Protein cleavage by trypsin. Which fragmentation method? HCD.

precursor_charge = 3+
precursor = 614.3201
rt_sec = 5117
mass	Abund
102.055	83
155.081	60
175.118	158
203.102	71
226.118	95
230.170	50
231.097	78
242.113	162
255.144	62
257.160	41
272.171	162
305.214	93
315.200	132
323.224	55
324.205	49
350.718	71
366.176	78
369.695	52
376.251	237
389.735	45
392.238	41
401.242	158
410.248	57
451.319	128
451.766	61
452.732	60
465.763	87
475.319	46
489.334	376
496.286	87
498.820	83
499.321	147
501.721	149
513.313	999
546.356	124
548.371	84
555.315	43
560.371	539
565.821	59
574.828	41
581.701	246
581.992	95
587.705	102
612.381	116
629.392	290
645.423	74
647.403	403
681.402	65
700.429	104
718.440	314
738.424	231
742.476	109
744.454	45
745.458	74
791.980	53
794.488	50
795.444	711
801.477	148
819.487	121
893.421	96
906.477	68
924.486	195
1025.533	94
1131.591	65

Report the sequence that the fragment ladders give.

Neutral mass 1839.938 Da (precursor m/z 614.3201, 3+).

y series, reading in from the C-terminus, initial value water plus a proton (19.018):
y1 175.118: +156.100 = R
y ion 513.313: +338.195 = an unassigned stretch
y ion 612.381: +99.068 = V
y ion 893.421: +281.040 = an unassigned stretch
From the last y ion to the whole peptide (MH+): 947.52 = an unassigned stretch

Here is the b series, read from the N-terminus and starting from a proton (1.007):
b1 376.251: +375.244 = A with the terminal +304.21
b2 489.334: +113.083 = L/I
b3 560.371: +71.037 = A
b4 647.403: +87.032 = S
b5 718.440: +71.037 = A
b6 819.487: +101.047 = T

From b 819.487, y 893.421 and the neutral mass: 129.05 = E

Partial sequence: [TMTpro]-ALASATE<gap 281.040>V<gap 338.195>R. Any L could be I.

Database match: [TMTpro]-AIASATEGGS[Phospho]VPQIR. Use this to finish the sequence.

281.040 Da is GGS[Phospho], whose residues add up to 281.041.
338.195 Da is PQI, whose residues add up to 338.195.
The whole peptide comes to 1839.942 Da, against 1839.938 measured.

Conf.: very strong
Labelled peaks: 513.313 is y4, 795.444 is y8-H3PO4, 560.371 is b3, 647.403 is b4, 489.334 is b2, 718.440 is b5, 629.392 is b4-H2O, 376.251 is b1, 738.424 is y7-H3PO4, 924.486 is y9-H3PO4, 175.118 is y1, 801.477 is b6-H2O, 819.487 is b6, 612.381 is y5, 700.429 is b5-H2O, 893.421 is y8, 226.118 is int(PQ), 1025.533 is y10-H3PO4, 305.214 is tag ion, 496.286 is y4-NH3, 102.055 is Imm-E, 231.097 is int(TE), 203.102 is int(TE-CO), 681.402 is y6-H3PO4, 1131.591 is b10-H3PO4, 257.160 is y4(2+)